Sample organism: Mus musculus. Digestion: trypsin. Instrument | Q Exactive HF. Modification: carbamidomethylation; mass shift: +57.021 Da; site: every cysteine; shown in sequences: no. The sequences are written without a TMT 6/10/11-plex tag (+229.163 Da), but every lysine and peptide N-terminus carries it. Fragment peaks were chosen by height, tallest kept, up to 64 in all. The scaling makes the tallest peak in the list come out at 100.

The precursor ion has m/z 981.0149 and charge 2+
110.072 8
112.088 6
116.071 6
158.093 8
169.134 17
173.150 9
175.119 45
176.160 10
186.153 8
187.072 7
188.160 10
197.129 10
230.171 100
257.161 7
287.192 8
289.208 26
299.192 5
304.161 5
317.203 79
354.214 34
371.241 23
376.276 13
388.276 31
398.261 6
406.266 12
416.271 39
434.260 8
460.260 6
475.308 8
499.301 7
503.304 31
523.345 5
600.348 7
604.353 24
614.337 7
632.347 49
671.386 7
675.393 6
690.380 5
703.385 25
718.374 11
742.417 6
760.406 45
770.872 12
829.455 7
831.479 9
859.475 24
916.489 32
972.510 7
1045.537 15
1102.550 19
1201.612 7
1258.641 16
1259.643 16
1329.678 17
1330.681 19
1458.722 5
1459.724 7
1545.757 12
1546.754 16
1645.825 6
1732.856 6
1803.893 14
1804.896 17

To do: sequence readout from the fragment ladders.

Neutral precursor mass: 1960.015 Da, from m/z 981.0149 at charge 2+.

With water plus a proton (19.018) as the starting point, the y ladder from the C-terminus reads:
y1 175.119: +156.101 = R
y3 371.241: +196.122 = a gap consistent with P + V
y4 499.301: +128.060 = Q
y5 600.348: +101.047 = T
y6 671.386: +71.038 = A
y7 742.417: +71.031 = A
y8 829.455: +87.038 = S
y? 1102.550: +273.095 = a gap consistent with C(+57.02) + L/I, or S + W
y? 1201.612: +99.062 = V
y? 1258.641: +57.029 = G
y? 1329.678: +71.037 = A
y? 1458.722: +129.044 = E
y? 1545.757: +87.035 = S
MH+ exceeds the last y ion by 415.27, corresponding to a gap consistent with S + V, after taking off the terminal +229.16

From a start of one proton (1.007), the b ions read from the N-terminal end:
b1 317.203: +316.196 = S with the terminal +229.16
b2 416.271: +99.068 = V
b3 503.304: +87.033 = S
b4 632.347: +129.043 = E
b5 703.385: +71.038 = A
b6 760.406: +57.021 = G
b7 859.475: +99.069 = V
b8 916.489: +57.014 = G
b9 1045.537: +129.048 = E

Across the two ladders, b 1045.537 to the complement of y 829.455: 87.04 = S

Partial sequence: SVSEAGVGESSAATQ[196.122]R.

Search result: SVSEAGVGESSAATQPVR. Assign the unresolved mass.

196.122 = PV (calculated 196.121)
Peptide mass: 1960.006 Da (calculated).

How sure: near certain
Assignments: {"230.171": "cleaved tag", "317.203": "b1", "632.347": "b4", "175.119": "y1", "760.406": "b6", "416.271": "b2", "354.214": "y3-NH3", "916.489": "b8", "503.304": "b3", "388.276": "a2", "289.208": "a1", "703.385": "b5", "604.353": "a4", "859.475": "b7", "371.241": "y3", "1330.681": "y14 13C", "1102.550": "y11", "1329.678": "y14", "169.134": "int PV-CO", "1546.754": "y16 13C", "1259.643": "y13 13C", "1258.641": "y13", "1045.537": "b9", "1545.757": "y16", "197.129": "int PV", "831.479": "a7", "158.093": "y1-NH3", "475.308": "a3", "829.455": "y8", "257.161": "y2-NH3", "614.337": "b4-H2O", "1201.612": "y12", "187.072": "int GE", "600.348": "y5", "671.386": "y6", "499.301": "y4", "1459.724": "y15 13C", "398.261": "b2-H2O", "675.393": "a5", "112.088": "immonium R-NH3", "742.417": "y7", "1458.722": "y15"}